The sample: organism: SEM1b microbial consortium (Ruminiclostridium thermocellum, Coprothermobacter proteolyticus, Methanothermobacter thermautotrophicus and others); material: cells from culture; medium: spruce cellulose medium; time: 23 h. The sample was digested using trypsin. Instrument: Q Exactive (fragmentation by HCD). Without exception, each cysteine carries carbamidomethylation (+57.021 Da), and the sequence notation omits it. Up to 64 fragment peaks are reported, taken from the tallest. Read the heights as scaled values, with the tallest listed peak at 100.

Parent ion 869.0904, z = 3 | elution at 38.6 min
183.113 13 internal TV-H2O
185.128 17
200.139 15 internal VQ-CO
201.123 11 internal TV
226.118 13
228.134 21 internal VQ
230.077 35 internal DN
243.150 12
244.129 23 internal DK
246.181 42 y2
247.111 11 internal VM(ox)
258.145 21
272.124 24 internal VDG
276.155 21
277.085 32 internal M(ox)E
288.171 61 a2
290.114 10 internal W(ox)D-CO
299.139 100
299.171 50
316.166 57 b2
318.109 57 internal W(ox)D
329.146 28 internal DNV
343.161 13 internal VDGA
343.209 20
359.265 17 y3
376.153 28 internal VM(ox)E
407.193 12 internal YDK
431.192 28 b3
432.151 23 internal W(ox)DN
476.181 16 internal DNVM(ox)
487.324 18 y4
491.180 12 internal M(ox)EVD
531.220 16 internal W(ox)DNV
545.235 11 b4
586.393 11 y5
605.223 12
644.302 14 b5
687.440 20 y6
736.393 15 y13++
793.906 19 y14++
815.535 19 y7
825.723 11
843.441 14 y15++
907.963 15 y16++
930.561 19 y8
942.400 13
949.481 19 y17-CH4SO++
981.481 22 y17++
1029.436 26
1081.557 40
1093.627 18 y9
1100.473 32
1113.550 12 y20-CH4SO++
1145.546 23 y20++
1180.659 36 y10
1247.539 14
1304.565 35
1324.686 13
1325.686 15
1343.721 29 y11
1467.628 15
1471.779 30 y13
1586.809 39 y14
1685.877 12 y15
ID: IW(ox)DNVM(ox)EVDGAYSYDKTVQIVK (moderate)